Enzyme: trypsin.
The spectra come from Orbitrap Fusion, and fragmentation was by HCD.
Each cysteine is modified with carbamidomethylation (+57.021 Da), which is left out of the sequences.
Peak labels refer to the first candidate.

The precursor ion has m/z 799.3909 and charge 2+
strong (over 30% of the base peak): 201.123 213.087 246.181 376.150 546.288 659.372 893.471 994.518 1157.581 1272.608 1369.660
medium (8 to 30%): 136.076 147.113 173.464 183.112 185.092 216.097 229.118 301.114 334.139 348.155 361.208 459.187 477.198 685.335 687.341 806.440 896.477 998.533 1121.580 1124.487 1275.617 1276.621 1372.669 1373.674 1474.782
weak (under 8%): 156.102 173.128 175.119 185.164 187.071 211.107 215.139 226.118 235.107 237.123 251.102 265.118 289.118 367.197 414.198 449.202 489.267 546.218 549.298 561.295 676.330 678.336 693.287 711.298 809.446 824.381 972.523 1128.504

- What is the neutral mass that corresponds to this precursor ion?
  1596.767 Da, obtained as 2 × (m/z − 1.00728).

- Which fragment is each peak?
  [(213.09, "PD internal"), (201.12, "a2"), (994.52, "y9"), (893.47, "y8"), (546.29, "y5"), (1157.58, "y10"), (376.15, "PDY internal"), (1272.61, "y11"), (1369.66, "y12"), (246.18, "y2"), (659.37, "y6"), (806.44, "y7"), (685.34, "y12^2"), (185.09, "PD-CO internal"), (136.08, "Imm-Y"), (147.11, "y1"), (477.20, "PDYT internal"), (229.12, "b2"), (361.21, "y3"), (301.11, "GQD internal"), (211.11, "b2-H2O"), (489.27, "y4"), (676.33, "y12-H2O^2"), (265.12, "YT internal"), (711.30, "PDYTSF internal"), (414.20, "LGQD internal"), (235.11, "SF internal"), (237.12, "YT-CO internal")]

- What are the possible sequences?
  1. EVPDYTSFLGQDVK, probability 0.99

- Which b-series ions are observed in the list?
  b2.

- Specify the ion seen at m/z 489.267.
  For m/z 489.267, the assignment is y4: the last 4 residues (QDVK), charge 1+.

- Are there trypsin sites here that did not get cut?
  The peptide contains none.

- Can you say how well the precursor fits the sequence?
  Theory gives m/z 799.3909; the error is then +0.1 ppm.